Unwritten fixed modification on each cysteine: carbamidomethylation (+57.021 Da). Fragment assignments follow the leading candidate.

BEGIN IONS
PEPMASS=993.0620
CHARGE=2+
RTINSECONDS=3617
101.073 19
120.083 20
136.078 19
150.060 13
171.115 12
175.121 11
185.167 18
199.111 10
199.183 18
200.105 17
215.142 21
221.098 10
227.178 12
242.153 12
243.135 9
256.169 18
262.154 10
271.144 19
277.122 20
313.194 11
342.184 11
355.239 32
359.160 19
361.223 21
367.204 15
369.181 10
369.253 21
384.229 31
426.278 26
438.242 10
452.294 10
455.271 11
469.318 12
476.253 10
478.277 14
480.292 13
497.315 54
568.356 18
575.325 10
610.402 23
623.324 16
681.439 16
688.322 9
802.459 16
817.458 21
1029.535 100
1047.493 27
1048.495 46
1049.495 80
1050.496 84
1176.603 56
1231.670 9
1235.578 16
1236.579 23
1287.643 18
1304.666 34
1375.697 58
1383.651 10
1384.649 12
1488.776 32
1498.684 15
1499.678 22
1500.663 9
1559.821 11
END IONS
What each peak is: 175.121 (y1 +R) | 262.154 (y2 +S) | 361.223 (y3 +V) | 476.253 (y4 +D) | 575.325 (y5 +V) | 817.458 (y7 +LE) | 1029.535 (y9 +PD) | 1176.603 (y10 +F) | 1304.666 (y11 +Q) | 1375.697 (y12 +A) | 1488.776 (y13 +L) | 1559.821 (y14 +A) | 227.178 (b2 +LI) | 355.239 (b3 +Q) | 426.278 (b4 +A) | 497.315 (b5 +A) | 610.402 (b6 +L) | 681.439 (b7 +A) | 1287.643 (y11-NH3) | 480.292 (b5-NH3) | 199.183 (a2) | 469.318 (a5) | 200.105 (internal QA) | 242.153 (internal IQ) | 256.169 (internal AAL) | 271.144 (internal QAA) | 313.194 (internal IQA) | 384.229 (internal IQAA) | 101.073 (Q immonium) | 120.083 (F immonium)
Peptide: LIQAALAQFPDLEVDVSR - highly likely
Formula: C89H145N23O28
Monoisotopic mass: 1984.0629 Da
Error: +23.4 ppm
Explained intensity: 53%
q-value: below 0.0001
Residues the ladder does not order: P10-D11, L12-E13

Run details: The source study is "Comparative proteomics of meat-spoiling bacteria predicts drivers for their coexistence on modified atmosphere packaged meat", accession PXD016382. Enzyme used for proteolysis: trypsin. Run on Q Exactive HF-X, fragmented with HCD.